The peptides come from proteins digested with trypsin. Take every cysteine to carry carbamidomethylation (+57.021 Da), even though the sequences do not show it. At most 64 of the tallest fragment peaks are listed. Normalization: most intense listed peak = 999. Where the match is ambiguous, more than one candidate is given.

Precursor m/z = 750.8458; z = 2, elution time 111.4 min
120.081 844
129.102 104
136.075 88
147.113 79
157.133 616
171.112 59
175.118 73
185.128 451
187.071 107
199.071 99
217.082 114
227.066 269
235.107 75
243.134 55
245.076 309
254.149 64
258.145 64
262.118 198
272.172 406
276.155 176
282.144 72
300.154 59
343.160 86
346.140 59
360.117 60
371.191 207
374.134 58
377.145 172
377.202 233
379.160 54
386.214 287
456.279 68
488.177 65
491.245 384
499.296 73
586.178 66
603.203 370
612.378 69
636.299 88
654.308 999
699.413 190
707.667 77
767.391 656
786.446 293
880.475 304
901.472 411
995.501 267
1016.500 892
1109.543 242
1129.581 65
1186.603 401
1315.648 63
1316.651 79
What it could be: {"EDFNDLIYNTEK": 0.99}
Molecular formula: C66H97N15O25 | Intensity explained: 53% | Bonds covered: 10 of 11 | Observed mass: 1499.677 Da | Residues whose order the peaks leave open: E1-D2
Annotated peaks:
imm(F): 120.081
y1-H2O: 129.102
imm(Y): 136.075
y1: 147.113
a2: 217.082
b2-H2O: 227.066
b2: 245.076
y2-H2O: 258.145
internal-FN: 262.118
y2: 276.155
internal-NDL: 343.160
b3-H2O: 374.134
internal-DFN: 377.145
y3: 377.202
internal-YNT: 379.160
b4-H2O: 488.177
y4: 491.245
b5-H2O: 603.203
y5-H2O: 636.299
y5: 654.308
y6: 767.391
y7: 880.475
y8: 995.501
y9: 1109.543